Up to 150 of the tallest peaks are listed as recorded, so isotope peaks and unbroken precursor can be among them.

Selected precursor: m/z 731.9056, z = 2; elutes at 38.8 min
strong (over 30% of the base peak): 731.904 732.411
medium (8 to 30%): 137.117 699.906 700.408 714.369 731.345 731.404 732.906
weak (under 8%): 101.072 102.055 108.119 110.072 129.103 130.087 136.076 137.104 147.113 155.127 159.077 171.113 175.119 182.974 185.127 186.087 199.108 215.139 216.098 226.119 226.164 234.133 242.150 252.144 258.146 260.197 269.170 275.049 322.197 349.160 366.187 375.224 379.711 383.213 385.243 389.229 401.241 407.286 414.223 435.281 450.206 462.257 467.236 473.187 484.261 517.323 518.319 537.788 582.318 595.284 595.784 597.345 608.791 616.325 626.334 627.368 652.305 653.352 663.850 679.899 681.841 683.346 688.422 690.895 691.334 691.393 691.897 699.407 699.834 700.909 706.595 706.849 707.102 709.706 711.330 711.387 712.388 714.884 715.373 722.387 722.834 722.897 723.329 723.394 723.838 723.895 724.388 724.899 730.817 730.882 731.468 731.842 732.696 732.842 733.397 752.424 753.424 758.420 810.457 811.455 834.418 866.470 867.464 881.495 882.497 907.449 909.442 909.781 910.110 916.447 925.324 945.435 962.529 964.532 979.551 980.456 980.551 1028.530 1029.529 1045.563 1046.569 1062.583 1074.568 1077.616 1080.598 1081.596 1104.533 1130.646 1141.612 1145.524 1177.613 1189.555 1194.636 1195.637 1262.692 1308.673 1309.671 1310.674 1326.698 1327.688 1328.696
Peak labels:
y1	155.13
y2	269.17
y3	383.21
y4	484.26
y5	597.35
y6	711.39
y7	810.46
y8	881.50
y9	1028.53
y10	1141.61
y12	1326.70
y12^2	663.85
b3	322.20
b4	435.28
b5	582.32
b6	653.35
b7	752.42
b8	866.47
b9	979.55
b10	1080.60
b11	1194.64
b12	1308.67
y1-H2O	137.12
y2-NH3	252.14
y3-NH3	366.19
y4-NH3	467.24
y9-CH4SO	964.53
y10-CH4SO	1077.62
y11-H2O^2	626.33
y12-CH4SO	1262.69
b5-CH4SO	518.32
b7-CH4SO	688.42
b9-NH3	962.53
b10-H2O	1062.58
b11-CH4SO	1130.65
b11-NH3	1177.61
a4	407.29
prec-CH4SO^2	699.91
prec-H2O^2	722.90
prec-NH3^2	723.39
prec^2	731.90
immonium Q	101.07
prec-CH4SO^2 13C	700.41
prec-CH4SO^2 13C2	700.91
y6 13C	712.39
prec-NH3^2 13C	723.90
prec^2 13C	732.41
prec^2 13C2	732.91
b7 13C	753.42
y7 13C	811.46
y8 13C	882.50
b9 13C	980.55
y9 13C	1029.53
b10 13C	1081.60
b11 13C	1195.64
b12 13C	1309.67
b12 13C2	1310.67
Matches:
1. K(+8.01)GQLM(+15.99)AVNLTNNK(+8.01) - 99%
Chemical formula: C48[13C]12H107N15[15N]4O20S
Intensity explained: 68%
Cleavages seen: 11 of 12
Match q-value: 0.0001
Organism: Drosophila melanogaster
Measured neutral mass: 1461.797 Da
Order not fixed by the main ion series: G2-Q3

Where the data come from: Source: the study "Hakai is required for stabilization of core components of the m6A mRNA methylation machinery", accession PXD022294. The sample is from Drosophila melanogaster. Recorded for this sample: strain: S2R+; material: cells; silac mix: Hakai knockdown (heavy) vs lacZ control knockdown (light), forward. Protease for the digest: trypsin. For these measurements the instrument was Q Exactive Plus and fragmentation was done by HCD.